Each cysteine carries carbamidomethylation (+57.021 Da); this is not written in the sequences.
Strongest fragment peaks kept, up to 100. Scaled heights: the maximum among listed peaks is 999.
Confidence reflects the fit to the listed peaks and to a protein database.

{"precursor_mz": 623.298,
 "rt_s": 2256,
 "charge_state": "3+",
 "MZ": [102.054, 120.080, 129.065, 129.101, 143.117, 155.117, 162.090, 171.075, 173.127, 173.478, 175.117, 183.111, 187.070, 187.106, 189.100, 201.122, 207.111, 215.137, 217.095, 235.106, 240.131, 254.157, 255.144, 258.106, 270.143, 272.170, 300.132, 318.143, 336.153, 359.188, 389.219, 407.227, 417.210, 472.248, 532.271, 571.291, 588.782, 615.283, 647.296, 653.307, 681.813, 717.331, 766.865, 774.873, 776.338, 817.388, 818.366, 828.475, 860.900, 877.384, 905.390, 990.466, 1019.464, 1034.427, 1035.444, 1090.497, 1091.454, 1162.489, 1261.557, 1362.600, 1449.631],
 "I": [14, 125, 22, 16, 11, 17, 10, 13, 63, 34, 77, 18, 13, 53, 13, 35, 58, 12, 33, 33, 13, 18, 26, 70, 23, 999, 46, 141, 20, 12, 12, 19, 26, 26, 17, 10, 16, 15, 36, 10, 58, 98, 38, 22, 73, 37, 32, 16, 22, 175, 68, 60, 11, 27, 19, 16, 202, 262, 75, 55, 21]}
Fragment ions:
175.12 y1+
272.17 y2+
588.78 y11++
653.31 y12++
1362.60 y13+
681.81 y13++
717.33 y14++
766.87 y15++
817.39 y16++
860.90 y17++
235.11 b2+
336.15 b3+
254.16 y2-H2O+
255.14 y2-NH3+
217.10 b2-H2O+
318.14 b3-H2O+
417.21 b4-H2O+
818.37 b9-H2O+
905.39 b10-H2O+
207.11 a2+
129.07 internal AG
173.13 internal TV-CO
183.11 internal TV-H2O
187.07 internal GE
201.12 internal TV
258.11 internal AGE
359.19 internal STVA
472.25 internal DTVR
102.05 imm(E)
120.08 imm(F)
Candidates, best first:
1. FSTVAGESGSSDTVRDPR 99%
Explained intensity: 63% | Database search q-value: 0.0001 | Observed mass: 1866.872 Da | Residues the ladder does not order: S8-D16

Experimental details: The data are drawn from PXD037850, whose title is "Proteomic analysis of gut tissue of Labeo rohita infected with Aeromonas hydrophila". The sample under study is from Labeo rohita. Proteolysis: trypsin. The spectra come from Orbitrap Fusion, and fragmentation was by HCD.